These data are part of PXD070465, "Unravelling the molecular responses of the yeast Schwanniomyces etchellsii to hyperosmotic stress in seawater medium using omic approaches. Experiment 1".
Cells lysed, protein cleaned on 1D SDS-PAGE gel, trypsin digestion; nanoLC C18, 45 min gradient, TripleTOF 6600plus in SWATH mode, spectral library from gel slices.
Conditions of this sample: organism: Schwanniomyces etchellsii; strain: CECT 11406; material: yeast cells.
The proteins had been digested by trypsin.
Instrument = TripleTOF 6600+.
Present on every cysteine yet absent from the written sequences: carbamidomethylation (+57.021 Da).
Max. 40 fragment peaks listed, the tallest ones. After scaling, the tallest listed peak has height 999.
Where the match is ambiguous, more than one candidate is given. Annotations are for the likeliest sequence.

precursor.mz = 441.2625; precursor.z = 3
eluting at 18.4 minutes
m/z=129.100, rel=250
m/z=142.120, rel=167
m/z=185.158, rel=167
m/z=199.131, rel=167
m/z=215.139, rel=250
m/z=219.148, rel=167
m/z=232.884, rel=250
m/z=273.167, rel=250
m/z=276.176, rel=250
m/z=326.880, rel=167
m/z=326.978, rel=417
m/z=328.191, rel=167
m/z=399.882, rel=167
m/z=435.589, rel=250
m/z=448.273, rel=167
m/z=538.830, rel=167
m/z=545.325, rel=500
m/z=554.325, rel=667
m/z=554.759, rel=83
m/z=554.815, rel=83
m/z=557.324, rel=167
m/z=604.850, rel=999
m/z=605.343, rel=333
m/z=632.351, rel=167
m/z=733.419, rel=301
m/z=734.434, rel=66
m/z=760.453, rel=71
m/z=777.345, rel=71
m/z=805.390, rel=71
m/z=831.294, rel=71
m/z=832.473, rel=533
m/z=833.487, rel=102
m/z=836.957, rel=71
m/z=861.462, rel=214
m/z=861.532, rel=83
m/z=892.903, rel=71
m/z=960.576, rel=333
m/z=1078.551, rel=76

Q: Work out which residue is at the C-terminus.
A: Lysine (K)

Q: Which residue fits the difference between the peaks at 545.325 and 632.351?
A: Delta = 87.026; match: serine (S) (residue mass 87.032).

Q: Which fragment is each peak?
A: {"b2": 215.139, "y5^2+": 273.167, "precursor-17^3+": 435.589, "y4": 448.273, "y5": 545.325, "y10^2+": 554.325, "y11^2+": 604.850, "y6": 632.351, "y7": 733.419, "y8": 832.473, "y9": 960.576}

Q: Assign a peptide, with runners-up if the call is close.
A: ITFKVTSPITSK 0.99